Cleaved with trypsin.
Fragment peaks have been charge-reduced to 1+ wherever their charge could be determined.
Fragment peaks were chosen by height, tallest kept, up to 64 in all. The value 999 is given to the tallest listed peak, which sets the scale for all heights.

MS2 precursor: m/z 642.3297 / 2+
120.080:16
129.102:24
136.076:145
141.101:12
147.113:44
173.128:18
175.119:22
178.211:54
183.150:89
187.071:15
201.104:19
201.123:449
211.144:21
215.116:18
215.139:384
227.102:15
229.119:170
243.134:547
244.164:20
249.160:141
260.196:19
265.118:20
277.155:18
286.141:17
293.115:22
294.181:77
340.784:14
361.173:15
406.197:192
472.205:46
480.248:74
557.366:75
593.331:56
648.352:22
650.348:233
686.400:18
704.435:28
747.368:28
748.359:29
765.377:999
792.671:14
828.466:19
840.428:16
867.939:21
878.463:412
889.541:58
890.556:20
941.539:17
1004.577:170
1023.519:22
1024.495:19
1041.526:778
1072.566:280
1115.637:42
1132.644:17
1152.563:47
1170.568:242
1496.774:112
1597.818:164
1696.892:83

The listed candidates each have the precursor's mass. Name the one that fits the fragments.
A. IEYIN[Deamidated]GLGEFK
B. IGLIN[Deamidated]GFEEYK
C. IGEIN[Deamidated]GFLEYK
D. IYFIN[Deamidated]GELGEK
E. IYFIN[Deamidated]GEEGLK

Pick A, IEYIN[Deamidated]GLGEFK.

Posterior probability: 0.99
Matched peaks: y1 = 147.113, y2 = 294.181, y4 = 480.248, y5 = 593.331, y6 = 650.348, y7 = 765.377, y8 = 878.463, y9 = 1041.526, y10 = 1170.568, b2 = 243.134, b3 = 406.197, y1-H2O = 129.102, y2-NH3 = 277.155, y7-H2O = 747.368, y9-H2O = 1023.519, y9-NH3 = 1024.495, y10-H2O = 1152.563, a2 = 215.139, GE internal = 187.071, IN[Deamidated]-CO internal = 201.123, IN[Deamidated] internal = 229.119, EY-CO internal = 265.118, IN[Deamidated]G internal = 286.141, EY internal = 293.115, F immonium = 120.080, Y immonium = 136.076